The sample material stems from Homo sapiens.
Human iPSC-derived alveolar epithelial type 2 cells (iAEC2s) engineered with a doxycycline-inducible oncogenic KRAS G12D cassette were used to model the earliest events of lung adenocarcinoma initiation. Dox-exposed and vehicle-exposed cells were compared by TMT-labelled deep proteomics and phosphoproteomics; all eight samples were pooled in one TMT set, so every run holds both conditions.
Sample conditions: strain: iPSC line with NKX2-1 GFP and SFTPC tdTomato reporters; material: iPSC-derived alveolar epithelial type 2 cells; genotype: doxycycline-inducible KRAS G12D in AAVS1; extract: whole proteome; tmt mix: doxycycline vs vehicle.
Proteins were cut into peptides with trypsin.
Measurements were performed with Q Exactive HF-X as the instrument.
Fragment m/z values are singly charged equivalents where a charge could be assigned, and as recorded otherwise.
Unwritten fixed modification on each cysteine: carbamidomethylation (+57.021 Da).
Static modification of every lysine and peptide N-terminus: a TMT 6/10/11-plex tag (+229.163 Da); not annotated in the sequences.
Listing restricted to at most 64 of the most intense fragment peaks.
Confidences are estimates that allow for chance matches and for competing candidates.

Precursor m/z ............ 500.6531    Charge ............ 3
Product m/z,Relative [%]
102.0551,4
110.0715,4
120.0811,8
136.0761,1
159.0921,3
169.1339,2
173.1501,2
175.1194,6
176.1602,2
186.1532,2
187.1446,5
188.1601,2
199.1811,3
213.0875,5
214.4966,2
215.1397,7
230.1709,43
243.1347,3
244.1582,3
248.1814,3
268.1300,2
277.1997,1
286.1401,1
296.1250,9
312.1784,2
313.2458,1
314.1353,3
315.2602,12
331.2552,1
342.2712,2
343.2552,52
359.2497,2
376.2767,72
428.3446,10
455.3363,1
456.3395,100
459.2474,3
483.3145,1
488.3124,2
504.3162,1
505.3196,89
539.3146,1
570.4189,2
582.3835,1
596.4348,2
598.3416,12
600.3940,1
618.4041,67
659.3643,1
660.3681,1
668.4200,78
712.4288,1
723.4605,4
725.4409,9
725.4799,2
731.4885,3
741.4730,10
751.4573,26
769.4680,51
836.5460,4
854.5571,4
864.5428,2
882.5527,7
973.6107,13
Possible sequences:
1) LLPDTILEK (confidence 0.99)
Modifications: only the fixed ones; Elemental formula: C64[13C]8H124N12[15N]2O19; Intensity explained: 85%; Protein match: U3 small nucleolar RNA-associated protein NOL7 (NOL7, Q9UMY1); Position in protein: 113-121; Species: Homo sapiens; Residues whose order the peaks leave open: P3-D4
Ions assigned: 376.2767 = y(1) | 505.3196 = y(2) | 618.4041 = y(3) | 731.4885 = y(4) | 343.2552 = b(1) | 456.3395 = b(2) | 668.4200 = b(4) | 769.4680 = b(5) | 882.5527 = b(6) | 359.2497 = y(1)-NH3 | 244.1582 = y(2)-H2O++ | 600.3940 = y(3)-H2O | 751.4573 = b(5)-H2O | 864.5428 = b(6)-H2O | 315.2602 = a(1) | 428.3446 = a(2) | 741.4730 = a(5) | 854.5571 = a(6) | 187.1446 = internal-TI-CO | 213.0875 = internal-PD | 215.1397 = internal-TI | 243.1347 = internal-LE | 296.1250 = internal-PDT-H2O | 314.1353 = internal-PDT | 102.0551 = imm E | 230.1709 = tag ion